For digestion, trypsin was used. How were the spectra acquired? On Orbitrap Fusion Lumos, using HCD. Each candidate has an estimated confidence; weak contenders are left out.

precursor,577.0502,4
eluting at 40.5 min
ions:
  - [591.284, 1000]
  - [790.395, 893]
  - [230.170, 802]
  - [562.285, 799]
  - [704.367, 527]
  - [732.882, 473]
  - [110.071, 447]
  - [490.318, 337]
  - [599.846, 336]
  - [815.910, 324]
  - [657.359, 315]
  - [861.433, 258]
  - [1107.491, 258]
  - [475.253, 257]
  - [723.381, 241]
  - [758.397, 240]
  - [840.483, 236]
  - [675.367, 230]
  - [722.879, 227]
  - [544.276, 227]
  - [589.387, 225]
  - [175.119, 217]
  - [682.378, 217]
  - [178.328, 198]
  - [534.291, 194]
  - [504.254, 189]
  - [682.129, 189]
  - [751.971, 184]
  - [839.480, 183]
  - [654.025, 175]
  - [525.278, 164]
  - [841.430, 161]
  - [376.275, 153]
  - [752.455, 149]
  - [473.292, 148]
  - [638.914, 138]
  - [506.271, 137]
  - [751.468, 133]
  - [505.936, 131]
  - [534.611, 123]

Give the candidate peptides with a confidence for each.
{"[+229.1629]-GMGSLDAMDK[+229.1629]HLSSQNR": "confident, 99%"}

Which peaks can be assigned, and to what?
175.12 -> y1, 504.25 -> y4, 591.28 -> y5, 704.37 -> y6, 841.43 -> y7, 599.85 -> y8++, 657.36 -> y9++, 722.88 -> y10++, 758.40 -> y11++, 505.94 -> y11+++, 815.91 -> y12++, 544.28 -> y12+++, 475.25 -> b3, 562.29 -> b4, 675.37 -> b5, 790.40 -> b6, 861.43 -> b7, 1107.49 -> b9, 732.88 -> b10++, 534.61 -> b11+++, 534.29 -> a4, 473.29 -> internal DK[+229.1629], 110.07 -> H immonium, 230.17 -> intact tag, 506.27 -> y11+++ isotope, 723.38 -> y10++ isotope

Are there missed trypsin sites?
Count: 1. Location: after K10.

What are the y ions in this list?
y1, y4, y5, y6, y7, y8, y9, y10, y11 and y12.

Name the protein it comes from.
Inosine-5'-monophosphate dehydrogenase 2 (IMPDH2, P12268), residues 413 to 429.